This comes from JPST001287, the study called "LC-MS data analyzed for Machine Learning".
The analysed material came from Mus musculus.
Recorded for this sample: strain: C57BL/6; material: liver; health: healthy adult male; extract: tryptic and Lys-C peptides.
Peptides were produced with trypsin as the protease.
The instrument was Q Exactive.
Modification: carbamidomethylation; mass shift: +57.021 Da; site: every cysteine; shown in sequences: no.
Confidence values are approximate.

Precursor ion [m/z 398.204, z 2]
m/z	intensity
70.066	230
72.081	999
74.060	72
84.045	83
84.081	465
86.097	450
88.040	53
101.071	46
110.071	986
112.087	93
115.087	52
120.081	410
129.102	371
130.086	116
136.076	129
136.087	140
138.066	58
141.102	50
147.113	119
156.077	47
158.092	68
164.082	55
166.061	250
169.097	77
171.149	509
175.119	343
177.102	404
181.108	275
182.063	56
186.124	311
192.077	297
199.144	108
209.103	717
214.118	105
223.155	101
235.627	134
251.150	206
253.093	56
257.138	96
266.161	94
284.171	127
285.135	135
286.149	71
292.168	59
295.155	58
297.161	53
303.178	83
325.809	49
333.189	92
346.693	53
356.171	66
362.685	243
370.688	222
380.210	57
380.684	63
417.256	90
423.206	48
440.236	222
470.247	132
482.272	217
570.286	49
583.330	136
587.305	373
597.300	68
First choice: HAIPDDK (50%)
Peak labels: 147.11 y1, 587.31 y5, 209.10 b2, 129.10 y1-H2O, 130.09 y1-NH3, 570.29 y5-NH3, 181.11 a2, 70.07 immonium P, 84.08 immonium K-NH3, 86.10 immonium L/I, 88.04 immonium D, 110.07 immonium H